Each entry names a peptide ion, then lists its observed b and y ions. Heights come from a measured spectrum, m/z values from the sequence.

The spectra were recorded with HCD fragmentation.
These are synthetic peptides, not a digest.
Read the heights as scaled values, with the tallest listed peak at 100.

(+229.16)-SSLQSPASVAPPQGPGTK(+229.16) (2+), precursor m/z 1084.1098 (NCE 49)
317.202	58	b1+
376.276	16	y1+
404.234	100	b2+
477.323	8	y2+
517.318	56	b3+
534.345	34	y3+
631.398	24	y4+
645.377	68	b4+
688.419	30	y5+
732.409	35	b5+
816.478	3	y6+
829.462	3	b6+
900.499	10	b7+
913.530	11	y7+
987.531	9	b8+
1010.583	4	y8+

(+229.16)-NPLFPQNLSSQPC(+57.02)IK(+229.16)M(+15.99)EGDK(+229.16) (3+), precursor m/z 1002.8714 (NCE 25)
344.213	65	b1+
376.276	55	y1+
548.324	10	y3+
554.350	25	b3+
701.418	95	b4+
776.417	45	y9++
840.447	5	y10++
883.963	10	y11++
927.479	10	y12++
1041.042	5	y14++
1092.106	5	b15++
1153.598	100	y16++
1227.132	15	y17++
1230.145	10	b17++
1316.169	35	b19++
1332.200	40	y19++
1455.779	15	b11+
1551.828	10	y9+
1552.832	5	b12+

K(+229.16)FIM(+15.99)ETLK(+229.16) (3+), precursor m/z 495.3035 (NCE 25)
245.184	3	y2++
295.707	2	y3++
309.712	8	b3++
376.276	94	y1+
383.230	35	b4++
433.746	29	y5++
447.751	11	b5++
489.360	71	y2+
490.288	13	y6++
498.275	17	b6++
505.334	80	b2+
554.817	2	b7++
590.407	64	y3+
618.418	100	b3+
719.450	60	y4+
765.453	12	b4+
866.485	15	y5+
894.496	4	b5+
995.543	2	b6+

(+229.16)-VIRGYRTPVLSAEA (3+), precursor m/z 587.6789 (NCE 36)
219.098	27	y2+
290.135	14	y3+
299.716	45	b3++
328.226	9	b4++
329.239	14	b1+
442.323	9	b2+
487.809	32	b6++
538.332	14	b7++
586.859	5	b8++
636.393	45	b9++
686.372	9	y7+
692.935	41	b10++
736.451	100	b11++
771.970	77	b12++
836.491	45	b13++
1163.605	9	y11+

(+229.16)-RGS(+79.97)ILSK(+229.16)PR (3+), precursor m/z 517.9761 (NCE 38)
175.119	65	y1+
193.639	6	b1++
222.150	19	b2++
272.172	100	y2+
305.649	22	b3++
315.218	24	y3++
358.734	74	y4++
386.271	41	b1+
415.276	41	y5++
418.733	10	b5++
443.293	13	b2+
471.819	83	y6++
689.405	8	b8++
716.462	23	y4+
829.546	12	y5+
942.630	8	y6+

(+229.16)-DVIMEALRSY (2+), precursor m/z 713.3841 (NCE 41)
182.081	16	y1+
269.113	16	y2+
345.197	93	b1+
425.214	7	y3+
444.266	63	b2+
557.350	90	b3+
579.331	11	b8++
609.336	37	y5+
622.847	5	b9++
688.390	63	b4+
738.378	8	y6+
817.433	100	b5+
869.419	23	y7+
888.470	59	b6+
982.503	23	y8+
1001.554	11	b7+
1081.571	47	y9+

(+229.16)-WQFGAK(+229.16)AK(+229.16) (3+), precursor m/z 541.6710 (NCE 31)
376.276	38	y1+
402.789	13	y3++
416.250	44	b1+
438.308	5	y4++
447.313	23	y2+
466.818	32	y5++
540.352	53	y6++
544.308	24	b2+
588.850	28	b6++
604.382	100	y7++
624.369	17	b7++
691.377	12	b3+
819.435	8	b5+
1079.698	6	y6+

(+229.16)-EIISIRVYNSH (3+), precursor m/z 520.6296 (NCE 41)
156.077	100	y1+
243.109	15	y2+
357.152	3	y3+
359.213	26	b1+
471.303	30	b6++
472.297	36	b2+
520.215	3	y4+
520.837	6	b7++
585.381	17	b3+
602.369	13	b8++
619.283	3	y5+
659.390	31	b9++
672.413	21	b4+
702.906	11	b10++
785.497	4	b5+
888.469	1	y7+
975.501	4	y8+
1088.585	3	y9+
1201.669	2	y10+

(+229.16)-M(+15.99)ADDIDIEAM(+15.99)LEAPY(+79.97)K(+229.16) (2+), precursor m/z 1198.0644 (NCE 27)
376.276	18	y1+
377.206	7	b1+
448.243	5	b2+
563.270	21	b3+
619.305	3	y2+
678.297	23	b4+
716.358	100	y3+
787.395	56	y4+
791.381	10	b5+
906.408	23	b6+
916.438	8	y5+
1019.492	12	b7+
1029.522	11	y6+
1148.534	16	b8+
1176.557	7	y7+
1219.571	8	b9+
1247.594	11	y8+
1366.607	4	b10+
1376.637	3	y9+
1479.691	3	b11+
1489.721	10	y10+
1604.748	3	y11+
1608.733	10	b12+
1679.771	13	b13+
1717.832	3	y12+
1832.859	3	y13+

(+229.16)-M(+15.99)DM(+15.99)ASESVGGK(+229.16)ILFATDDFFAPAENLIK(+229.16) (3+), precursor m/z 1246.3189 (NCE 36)
376.276	57	y1+
377.206	5	b1+
489.360	25	y2+
492.233	7	b2+
507.313	4	y7++
602.444	9	y3+
710.305	2	b4+
716.487	20	y4+
792.394	5	b11++
845.529	11	y5+
848.936	7	b12++
905.478	8	b13++
916.567	8	y6+
979.012	7	b14++
1013.619	100	y7+
1084.656	32	y8+
1122.568	5	b17++
1180.082	12	b18++
1231.725	16	y9+
1253.616	4	b19++
1284.728	4	y19++
1313.238	9	y20++
1327.150	5	b20++
1362.772	6	y21++
1378.793	20	y10+
1406.288	6	y22++
1470.810	2	y23++
1493.820	14	y11+
1514.326	4	y24++
1608.847	4	y12+
1709.895	6	y13+
1780.932	6	y14+
1928.000	3	y15+

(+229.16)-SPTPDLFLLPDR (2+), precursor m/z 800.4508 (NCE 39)
175.119	90	y1+
290.146	2	y2+
317.202	100	b1+
387.199	41	y3+
500.283	15	y4+
515.303	28	b3+
543.303	2	y9++
613.367	11	y5+
727.382	68	b5+
760.435	12	y6+
840.466	40	b6+
873.519	89	y7+
987.535	35	b7+
988.546	13	y8+
1085.599	26	y9+
1100.619	18	b8+
1186.647	5	y10+
1213.703	10	b9+
1283.699	52	y11+
1425.783	7	b11+